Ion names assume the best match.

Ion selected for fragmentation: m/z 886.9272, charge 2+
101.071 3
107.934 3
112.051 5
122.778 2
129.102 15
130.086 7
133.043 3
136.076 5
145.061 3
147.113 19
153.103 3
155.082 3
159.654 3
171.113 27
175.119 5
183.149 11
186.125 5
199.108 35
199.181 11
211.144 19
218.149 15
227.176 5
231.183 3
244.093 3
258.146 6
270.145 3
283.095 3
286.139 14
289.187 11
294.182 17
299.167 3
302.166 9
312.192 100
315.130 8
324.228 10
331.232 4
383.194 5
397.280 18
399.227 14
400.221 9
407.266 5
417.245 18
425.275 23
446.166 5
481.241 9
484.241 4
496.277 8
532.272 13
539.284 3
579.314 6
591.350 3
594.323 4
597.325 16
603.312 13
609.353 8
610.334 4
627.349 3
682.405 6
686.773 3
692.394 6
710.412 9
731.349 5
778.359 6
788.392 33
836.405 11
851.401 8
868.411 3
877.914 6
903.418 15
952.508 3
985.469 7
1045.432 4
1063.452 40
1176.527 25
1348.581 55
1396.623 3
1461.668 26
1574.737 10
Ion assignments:
101.071,imm. Q
129.102,y1-H2O
130.086,y1-NH3
133.043,imm. C(cam)
147.113,y1
171.113,a2
183.149,internal-PL-CO
199.108,b2
199.181,internal-LI-CO
211.144,internal-PL
218.149,y2
227.176,internal-LI
244.093,internal-DQ
258.146,internal-ID[+57.0215]-CO
286.139,internal-ID[+57.0215]
289.187,y3
294.182,b3-H2O
312.192,b3
315.130,internal-QAD
324.228,internal-PLI
397.280,a4
399.227,internal-LID[+57.0215]
400.221,y4-NH3
407.266,b4-H2O
417.245,y4
425.275,b4
496.277,internal-PLID[+57.0215]
532.272,y5
579.314,b5-H2O
597.325,b5
603.312,y6
692.394,b6-H2O
710.412,b6
788.392,y8
836.405,y15²⁺
877.914,p-H2O²⁺
903.418,y9
985.469,b8
1045.432,y10-H2O
1063.452,y10
1176.527,y11
1348.581,y12
1461.668,y13
1574.737,y14
Potential peptides:
#1 TPLID[+57.0215]LC[+57.0215]DGQADQAAK | very likely, 90%
Modified residues: carbamidomethylation on D5 and carbamidomethylation on C7
Calculated mass: 1771.8411 Da
Protein: Constitutive coactivator of PPAR-gamma-like protein 1 (FAM120A, Q9NZB2)
Residues: 819-834
Residues the ladder does not order: G9-Q10

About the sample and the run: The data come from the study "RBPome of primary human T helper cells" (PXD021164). Organism: Homo sapiens. The sample: material: CD4+ T helper cells (TH0 culture); treatment: UV crosslinking; extract: oligo-dT RNA interactome capture eluate, RNase treated. Proteins were subjected to digestion with trypsin. Spectra were acquired by HCD fragmentation; the instrument was Q Exactive HF.